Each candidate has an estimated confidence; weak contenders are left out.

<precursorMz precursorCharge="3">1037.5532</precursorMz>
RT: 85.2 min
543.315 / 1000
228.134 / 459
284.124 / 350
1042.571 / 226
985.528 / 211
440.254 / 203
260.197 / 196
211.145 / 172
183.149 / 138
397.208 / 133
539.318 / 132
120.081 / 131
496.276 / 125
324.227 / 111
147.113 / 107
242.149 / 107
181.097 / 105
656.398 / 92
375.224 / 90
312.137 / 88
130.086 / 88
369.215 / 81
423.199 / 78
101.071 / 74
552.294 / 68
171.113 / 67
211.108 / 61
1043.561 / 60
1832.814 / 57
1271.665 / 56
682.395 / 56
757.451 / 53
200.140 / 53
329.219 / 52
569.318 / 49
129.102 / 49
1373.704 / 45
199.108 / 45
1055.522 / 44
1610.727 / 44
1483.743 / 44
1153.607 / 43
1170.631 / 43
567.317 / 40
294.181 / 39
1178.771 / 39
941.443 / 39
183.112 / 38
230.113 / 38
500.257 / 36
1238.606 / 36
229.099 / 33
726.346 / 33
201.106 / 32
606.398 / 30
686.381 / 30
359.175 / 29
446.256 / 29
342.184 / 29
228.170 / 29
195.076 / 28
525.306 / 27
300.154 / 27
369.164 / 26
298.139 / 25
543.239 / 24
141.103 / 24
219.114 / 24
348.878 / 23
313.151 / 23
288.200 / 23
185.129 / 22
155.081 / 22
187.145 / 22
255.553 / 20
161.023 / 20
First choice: INMPLLGDAFPTLQVQTTQGPMTLPADLK (firm, 99%)
Chemical formula: C139H228N34O42S2
Theoretical neutral mass: 3109.6192 Da
Mass error: +6.0 ppm
Matched intensity: 81%
Bonds covered: 15 of 28
Annotated peaks:
- 101.07: Q immonium
- 120.08: F immonium
- 129.10: y1-18
- 130.09: y1-17
- 147.11: y1
- 155.08: GP internal
- 171.11: LG internal
- 181.10: PT-18 internal
- 183.15: PL-28 internal
- 199.11: PT internal
- 200.14: a2
- 201.11: MP-28 internal
- 211.11: b2-17
- 211.15: PL internal
- 219.11: AF internal
- 228.13: b2
- 229.10: MP internal
- 230.11: QT internal
- 242.15: LQ internal
- 260.20: y2
- 284.12: PAD internal
- 300.15: ADL internal
- 324.23: PLL internal
- 342.18: MPL internal
- 359.18: b3
- 375.22: y3
- 397.21: LPAD internal
- 440.25: PTLQ internal
- 446.26: y4
- 496.28: PLLGD internal
- 525.31: y5-18
- 539.32: PTLQV internal
- 543.32: y5
- 567.32: PLLGDA internal
- 569.32: b5
- 656.40: y6
- 682.40: b6
- 757.45: y7
- 985.53: y9
- 1042.57: y10
- 1055.52: b10-17
- 1153.61: y11-17
- 1170.63: y11
- 1271.67: y12
- 1483.74: y14-17

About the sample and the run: The sample: material: cell pellet. Digestion protease: trypsin. The mass spectrometer used for acquisition was Q Exactive.